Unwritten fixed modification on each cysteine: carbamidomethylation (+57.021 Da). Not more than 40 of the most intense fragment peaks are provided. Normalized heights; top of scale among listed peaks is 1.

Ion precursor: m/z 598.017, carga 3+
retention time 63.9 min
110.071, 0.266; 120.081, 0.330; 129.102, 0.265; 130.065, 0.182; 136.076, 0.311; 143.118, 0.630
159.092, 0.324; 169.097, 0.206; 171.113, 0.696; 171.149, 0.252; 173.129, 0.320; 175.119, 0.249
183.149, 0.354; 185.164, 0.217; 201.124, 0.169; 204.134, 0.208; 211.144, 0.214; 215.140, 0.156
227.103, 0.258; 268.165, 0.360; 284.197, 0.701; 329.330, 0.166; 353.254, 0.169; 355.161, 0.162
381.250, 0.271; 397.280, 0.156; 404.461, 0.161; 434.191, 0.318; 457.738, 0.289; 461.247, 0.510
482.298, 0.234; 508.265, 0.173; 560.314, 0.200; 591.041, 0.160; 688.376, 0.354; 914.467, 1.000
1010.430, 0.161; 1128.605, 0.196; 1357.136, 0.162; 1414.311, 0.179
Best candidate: AVLLPLGLTPEQVSQAR
Probability correct: 0.99
PTMs: none; Molecular formula: C80H138N22O24; Calculated mass: 1791.0254 Da; Intensity explained: 61%; Bonds covered: 10 of 16; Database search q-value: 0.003; From protein: ESX-5 secretion system ATPase EccB5 (eccB5, P9WNQ9); Protein positions: 226-242; Taxon: Mycobacterium tuberculosis; Measured neutral mass: 1791.029 Da; Order not fixed by the main ion series: A1-V2, P5-G7, P10-E11, S14-A16
Fragment matches: 914.47 is y8 | 284.20 is b3 | 171.11 is b2 | 143.12 is a2 | 461.25 is y4 | 268.17 is internal-PLG | 183.15 is internal-LP-CO | 688.38 is y6 | 457.74 is y8 2+ | 381.25 is internal-LPLG | 227.10 is internal-PE | 175.12 is y1 | 482.30 is internal-PLGLT | 211.14 is internal-LP | 560.31 is y5 | 1128.61 is y10 | 508.27 is y9 2+ | 355.16 is internal-PEQ | 397.28 is b4 | 215.14 is internal-LT

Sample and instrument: Organisms in this study: Homo sapiens and Mycobacterium tuberculosis H37Rv. Conditions of this sample: material: exhaled breath condensate; extract: total protein, trypsin digest. Digestion: trypsin. Data acquired on Q Exactive HF-X.